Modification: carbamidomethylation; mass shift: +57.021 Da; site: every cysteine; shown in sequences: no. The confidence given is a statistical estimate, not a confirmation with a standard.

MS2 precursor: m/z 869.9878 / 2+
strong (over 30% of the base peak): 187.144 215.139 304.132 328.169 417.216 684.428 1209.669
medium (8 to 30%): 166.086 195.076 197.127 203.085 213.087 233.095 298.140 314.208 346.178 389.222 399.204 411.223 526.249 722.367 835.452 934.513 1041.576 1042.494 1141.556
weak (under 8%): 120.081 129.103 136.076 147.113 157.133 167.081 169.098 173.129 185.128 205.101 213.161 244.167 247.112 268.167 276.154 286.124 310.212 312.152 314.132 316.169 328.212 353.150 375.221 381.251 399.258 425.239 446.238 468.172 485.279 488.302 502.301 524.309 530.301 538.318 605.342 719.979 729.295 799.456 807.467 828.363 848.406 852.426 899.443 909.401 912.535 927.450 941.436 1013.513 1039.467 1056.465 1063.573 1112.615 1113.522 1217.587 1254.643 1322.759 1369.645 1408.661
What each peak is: {"y1": 147.113, "y2": 276.154, "y3": 375.221, "y4": 488.302, "y6": 684.428, "y7": 799.456, "y8": 912.535, "y9": 1041.576, "y10": 1112.615, "y11": 1209.669, "y11++": 605.342, "y12": 1322.759, "b2": 215.139, "b3": 346.178, "b4": 417.216, "b5": 530.301, "y1-H2O": 129.103, "b2-H2O": 197.127, "b3-H2O": 328.169, "b4-H2O": 399.204, "a2": 187.144, "a4": 389.222, "a5": 502.301, "int AI-CO": 157.133, "int PA": 169.098, "int AI": 185.128, "int MA": 203.085, "int TM-CO": 205.101, "int DP": 213.087, "int VI": 213.161, "int TM": 233.095, "int TMA-H2O": 286.124, "int PAE": 298.140, "int TMA": 304.132, "int PVI": 310.212, "int DPV": 312.152, "int MAI": 316.169, "int IPAE": 411.223, "int IDPV": 425.239, "int PAEID": 526.249}
ID: ITMAIPAEIDPVIVEK
Probability correct: 99%
Runners-up: none found
Modifications: none
Bonds covered: 13 of 15
Measured neutral mass: 1737.961 Da

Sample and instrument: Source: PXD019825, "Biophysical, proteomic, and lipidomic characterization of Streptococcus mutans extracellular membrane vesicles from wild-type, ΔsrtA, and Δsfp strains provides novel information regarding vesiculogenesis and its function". The sample originates from Streptococcus mutans serotype C. Conditions of this sample: material: cytoplasmic membrane; medium: Terleckyj defined medium; genotype: srtA deletion. The proteins were cleaved with trypsin. The instrument in this experiment was Q Exactive HF.